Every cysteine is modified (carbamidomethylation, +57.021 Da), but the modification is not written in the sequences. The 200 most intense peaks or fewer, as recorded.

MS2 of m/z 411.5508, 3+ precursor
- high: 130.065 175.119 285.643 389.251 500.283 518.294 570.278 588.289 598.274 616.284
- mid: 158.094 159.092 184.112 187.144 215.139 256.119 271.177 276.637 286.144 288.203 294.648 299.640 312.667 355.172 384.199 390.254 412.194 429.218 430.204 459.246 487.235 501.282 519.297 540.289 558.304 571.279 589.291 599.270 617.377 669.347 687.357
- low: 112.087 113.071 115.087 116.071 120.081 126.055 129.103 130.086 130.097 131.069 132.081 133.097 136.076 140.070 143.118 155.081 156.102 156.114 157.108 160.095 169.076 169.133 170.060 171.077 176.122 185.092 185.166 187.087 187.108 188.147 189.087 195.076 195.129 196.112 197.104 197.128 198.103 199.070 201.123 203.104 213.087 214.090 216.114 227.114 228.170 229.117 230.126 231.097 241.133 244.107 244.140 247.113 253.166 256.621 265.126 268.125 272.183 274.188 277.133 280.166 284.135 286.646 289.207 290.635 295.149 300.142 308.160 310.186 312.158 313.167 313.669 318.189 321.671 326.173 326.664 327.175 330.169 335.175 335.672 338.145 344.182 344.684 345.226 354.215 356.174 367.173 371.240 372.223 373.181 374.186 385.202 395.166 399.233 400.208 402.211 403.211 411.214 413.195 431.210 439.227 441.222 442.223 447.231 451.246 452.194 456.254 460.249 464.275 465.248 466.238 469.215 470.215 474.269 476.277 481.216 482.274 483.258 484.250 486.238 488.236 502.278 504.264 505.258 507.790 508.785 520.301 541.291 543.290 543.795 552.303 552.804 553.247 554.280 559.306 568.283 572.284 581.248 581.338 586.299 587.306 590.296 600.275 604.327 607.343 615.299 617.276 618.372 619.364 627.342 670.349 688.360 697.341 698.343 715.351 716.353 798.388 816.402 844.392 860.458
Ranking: {"ESRGWVETLR": 0.99}
Modified residues: none
Calculated mass: 1231.6309 Da
Error: -0.3 ppm
Intensity explained: 51%
Bonds covered: 9 of 9
Precursor neutral mass: 1231.631 Da
Peak assignments: 175.12 (y1) | 288.20 (y2) | 389.25 (y3) | 195.13 (y3++) | 518.29 (y4) | 860.46 (y7) | 508.79 (y8++) | 552.30 (y9++) | 373.18 (b3) | 430.20 (b4) | 616.28 (b5) | 715.35 (b6) | 844.39 (b7) | 157.11 (y1-H2O) | 158.09 (y1-NH3) | 271.18 (y2-NH3) | 371.24 (y3-H2O) | 372.22 (y3-NH3) | 500.28 (y4-H2O) | 543.29 (y9-H2O++) | 199.07 (b2-H2O) | 355.17 (b3-H2O) | 598.27 (b5-H2O) | 299.64 (b5-H2O++) | 697.34 (b6-H2O) | 189.09 (a2) | 402.21 (a4) | 588.29 (a5) | 687.36 (a6) | 816.40 (a7) | 187.14 (int(TL-CO)) | 197.13 (int(TL-H2O)) | 201.12 (int(VE-CO)) | 203.10 (int(ET-CO)) | 213.09 (int(ET-H2O)) | 215.14 (int(TL)) | 216.11 (int(GW-CO)) | 229.12 (int(VE)) | 231.10 (int(ET)) | 244.11 (int(GW)) | 244.14 (int(SR)) | 312.16 (int(VET-H2O)) | 326.17 (int(ETL-H2O)) | 330.17 (int(VET)) | 344.18 (int(ETL)) | 400.21 (int(RGW)) | 112.09 (immonium R-NH3) | 159.09 (immonium W) | 160.10 (immonium W isotope) | 176.12 (y1 isotope) | 188.15 (int(TL-CO) isotope) | 214.09 (int(ET-H2O) isotope) | 289.21 (y2 isotope) | 300.14 (b5-H2O++ isotope) | 356.17 (b3-H2O isotope) | 374.19 (b3 isotope) | 390.25 (y3 isotope) | 403.21 (a4 isotope) | 431.21 (b4 isotope) | 501.28 (y4-H2O isotope) | 519.30 (y4 isotope) | 520.30 (y4 2nd isotope) | 543.80 (y9-H2O++ isotope) | 552.80 (y9++ isotope) | 589.29 (a5 isotope) | 590.30 (a5 2nd isotope) | 688.36 (a6 isotope) | 698.34 (b6-H2O isotope) | 716.35 (b6 isotope)

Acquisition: Experimental condition: run type: standard. Fragmentation | HCD. These are synthetic peptides, not a digest.